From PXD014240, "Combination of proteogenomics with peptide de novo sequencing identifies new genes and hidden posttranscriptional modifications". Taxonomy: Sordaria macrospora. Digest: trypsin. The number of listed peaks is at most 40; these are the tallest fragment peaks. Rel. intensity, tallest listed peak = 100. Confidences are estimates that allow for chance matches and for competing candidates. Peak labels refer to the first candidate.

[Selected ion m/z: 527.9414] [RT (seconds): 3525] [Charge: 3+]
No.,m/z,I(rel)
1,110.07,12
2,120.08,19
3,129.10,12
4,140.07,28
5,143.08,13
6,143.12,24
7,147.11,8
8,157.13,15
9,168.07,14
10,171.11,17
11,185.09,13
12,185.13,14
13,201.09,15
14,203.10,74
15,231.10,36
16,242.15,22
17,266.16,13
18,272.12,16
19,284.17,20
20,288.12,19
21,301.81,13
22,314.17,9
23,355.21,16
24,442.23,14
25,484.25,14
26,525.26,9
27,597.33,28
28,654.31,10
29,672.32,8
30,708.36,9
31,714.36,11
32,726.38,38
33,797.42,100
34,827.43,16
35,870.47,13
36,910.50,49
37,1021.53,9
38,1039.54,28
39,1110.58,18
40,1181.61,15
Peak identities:
147.11	y(1)
284.17	y(2)
355.21	y(3)
484.25	y(4)
597.33	y(5)
726.38	y(6)
797.42	y(7)
910.50	y(8)
1039.54	y(9)
1110.58	y(10)
1181.61	y(11)
231.10	b(2)
288.12	b(3)
672.32	b(7)
129.10	y(1)-18
266.16	y(2)-18
708.36	y(6)-18
1021.53	y(9)-18
525.26	b(6)-18
654.31	b(7)-18
203.10	a(2)
143.08	int. AA
143.12	int. GI-28
157.13	int. IA-28
171.11	int. GI
185.13	int. IA
201.09	int. AE
242.15	int. GIA
272.12	int. AAE
314.17	int. AEI
110.07	imm(H)
First choice: TEGIAAEIAELEAHK, probability 0.99
Formula: C68H112N18O25; Monoisotopic mass: 1580.8046 Da; Precursor mass error: -1.4 ppm; Intensity explained: 83%; Backbone bonds with an ion: 13 of 14; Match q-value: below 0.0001; Protein match: Structural maintenance of chromosomes protein (SMACR_01999, A0A8S8ZS30); Residues: 878-892; Protein's organism: Sordaria macrospora; Precursor neutral mass: 1580.802 Da; Residues the ladder does not order: T1-E2